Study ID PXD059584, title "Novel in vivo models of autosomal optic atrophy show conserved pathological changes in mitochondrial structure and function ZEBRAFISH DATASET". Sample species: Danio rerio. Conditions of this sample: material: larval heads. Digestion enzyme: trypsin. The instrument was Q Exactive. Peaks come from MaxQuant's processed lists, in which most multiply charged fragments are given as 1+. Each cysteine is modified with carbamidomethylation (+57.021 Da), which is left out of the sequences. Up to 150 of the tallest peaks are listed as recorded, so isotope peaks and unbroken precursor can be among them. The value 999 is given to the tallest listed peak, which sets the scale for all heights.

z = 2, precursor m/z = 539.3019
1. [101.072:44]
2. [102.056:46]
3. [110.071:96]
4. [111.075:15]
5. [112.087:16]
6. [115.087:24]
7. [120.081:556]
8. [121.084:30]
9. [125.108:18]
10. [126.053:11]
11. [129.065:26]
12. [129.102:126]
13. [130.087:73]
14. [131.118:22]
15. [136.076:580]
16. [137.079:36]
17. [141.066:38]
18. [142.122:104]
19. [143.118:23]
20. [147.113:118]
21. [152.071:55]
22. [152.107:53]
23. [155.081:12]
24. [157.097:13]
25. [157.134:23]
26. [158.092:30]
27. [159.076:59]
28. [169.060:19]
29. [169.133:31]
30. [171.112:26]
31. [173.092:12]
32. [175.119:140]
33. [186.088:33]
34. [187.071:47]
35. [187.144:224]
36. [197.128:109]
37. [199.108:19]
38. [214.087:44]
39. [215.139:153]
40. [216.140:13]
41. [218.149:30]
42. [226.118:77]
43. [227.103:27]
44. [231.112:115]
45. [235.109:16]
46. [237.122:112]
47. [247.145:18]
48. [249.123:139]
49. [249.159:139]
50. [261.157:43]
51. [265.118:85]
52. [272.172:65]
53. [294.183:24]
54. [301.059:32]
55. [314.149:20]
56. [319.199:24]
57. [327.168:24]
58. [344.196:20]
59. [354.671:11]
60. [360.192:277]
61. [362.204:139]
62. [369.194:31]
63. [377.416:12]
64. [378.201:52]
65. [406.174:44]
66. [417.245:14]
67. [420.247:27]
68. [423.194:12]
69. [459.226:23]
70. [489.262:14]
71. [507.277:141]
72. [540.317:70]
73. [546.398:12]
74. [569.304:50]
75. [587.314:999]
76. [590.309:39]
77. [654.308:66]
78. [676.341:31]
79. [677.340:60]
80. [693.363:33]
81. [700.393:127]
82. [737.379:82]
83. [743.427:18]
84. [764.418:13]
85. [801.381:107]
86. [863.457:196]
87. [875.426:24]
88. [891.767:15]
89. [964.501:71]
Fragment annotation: y1 (147.11), y3 (261.16), y4 (362.20), y6 (587.31), y7 (700.39), y8 (863.46), y9 (964.50), b2 (215.14), b3 (378.20), y1-H2O (129.10), y1-NH3 (130.09), y4-H2O (344.20), y5-NH3^2 (237.12), y6-H2O (569.30), b2-H2O (197.13), b3-H2O (360.19), a2 (187.14), int(TG-H2O) (141.07), int(TG) (159.08), int(PQ) (226.12), int(TY) (265.12), int(PQT) (327.17), immonium Q (101.07), immonium Y (136.08), immonium Y M+1 (137.08), b2 M+1 (216.14)
Proposed peptide: LTYIPQTGGK
Reliability: high
Other contenders: none
Modified residues: none | Molecular formula: C49H80N12O15 | Calculated mass: 1076.5866 Da | Precursor error: +2.4 ppm | Bonds covered: 7 of 9 | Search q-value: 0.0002 | Protein: Collagen alpha-1(XII) chain (col12a1b, A0A8M6YUY1) | Organism: Danio rerio | Observed mass: 1076.589 Da | Order taken from the database: P5-Q6